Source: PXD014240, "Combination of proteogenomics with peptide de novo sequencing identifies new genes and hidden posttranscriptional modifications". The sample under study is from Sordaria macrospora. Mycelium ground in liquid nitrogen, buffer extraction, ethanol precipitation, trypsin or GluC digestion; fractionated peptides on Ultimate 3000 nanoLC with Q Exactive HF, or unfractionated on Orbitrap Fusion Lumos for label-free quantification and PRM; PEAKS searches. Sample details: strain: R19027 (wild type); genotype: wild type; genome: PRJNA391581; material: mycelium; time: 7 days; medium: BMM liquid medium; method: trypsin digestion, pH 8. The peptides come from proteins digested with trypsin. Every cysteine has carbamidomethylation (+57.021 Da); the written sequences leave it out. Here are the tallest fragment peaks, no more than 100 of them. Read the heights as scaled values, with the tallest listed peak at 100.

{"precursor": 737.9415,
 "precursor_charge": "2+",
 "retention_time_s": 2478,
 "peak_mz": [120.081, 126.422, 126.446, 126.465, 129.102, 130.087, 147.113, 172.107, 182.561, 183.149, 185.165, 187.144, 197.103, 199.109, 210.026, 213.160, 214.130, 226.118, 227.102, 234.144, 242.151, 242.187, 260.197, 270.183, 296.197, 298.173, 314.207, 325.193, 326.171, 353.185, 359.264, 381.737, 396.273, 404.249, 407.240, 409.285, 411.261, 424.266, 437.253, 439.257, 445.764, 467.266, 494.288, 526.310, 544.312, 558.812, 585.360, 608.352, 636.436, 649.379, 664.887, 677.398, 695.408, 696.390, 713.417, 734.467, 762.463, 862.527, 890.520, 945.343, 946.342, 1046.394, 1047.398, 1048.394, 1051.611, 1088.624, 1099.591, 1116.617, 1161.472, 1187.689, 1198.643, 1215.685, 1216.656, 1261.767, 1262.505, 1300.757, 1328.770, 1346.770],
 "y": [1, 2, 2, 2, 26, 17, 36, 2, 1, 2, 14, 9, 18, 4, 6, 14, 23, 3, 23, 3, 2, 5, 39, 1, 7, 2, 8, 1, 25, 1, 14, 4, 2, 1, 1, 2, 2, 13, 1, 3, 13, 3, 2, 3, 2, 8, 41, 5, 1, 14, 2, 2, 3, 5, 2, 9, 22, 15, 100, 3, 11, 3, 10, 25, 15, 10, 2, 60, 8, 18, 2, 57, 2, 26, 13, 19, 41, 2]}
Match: GRPLPQIQPEVLK, 99%
Modifications: none
Molecular formula: C67H115N19O18
Error: +1.2 ppm
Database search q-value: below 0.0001
From protein: Alpha-aminoadipate reductase (SMACR_01210, A0A8S8ZNX2)
Taxon: Sordaria macrospora
Observed mass: 1473.868 Da
Order not fixed by the main ion series: G1-R2, P3-L4, P5-Q6
Identified fragments: 129.102 is y1-H2O, 130.087 is y1-NH3, 147.113 is y1, 185.165 is int VL-CO, 197.103 is b2-NH3, 199.109 is int PE-CO, 213.160 is int VL, 214.130 is b2, 226.118 is int PQ, 227.102 is int PE, 242.151 is int QI, 242.187 is y2-H2O, 260.197 is y2, 325.193 is b6++, 326.171 is int PEV, 359.264 is y3, 381.737 is b7++, 396.273 is a4, 407.240 is b4-NH3, 424.266 is b4, 437.253 is b8-NH3++, 439.257 is int PEVL, 445.764 is b8++, 494.288 is b9++, 526.310 is y9++, 558.812 is b10++, 585.360 is y5, 608.352 is b11++, 649.379 is b6, 664.887 is b12++, 677.398 is int PLPQIQ, 695.408 is y6-H2O, 696.390 is y6-NH3, 713.417 is y6, 734.467 is a7, 762.463 is b7, 862.527 is a8, 890.520 is b8, 1051.611 is y9, 1088.624 is a10, 1099.591 is b10-NH3, 1116.617 is b10, 1187.689 is a11, 1215.685 is b11, 1328.770 is b12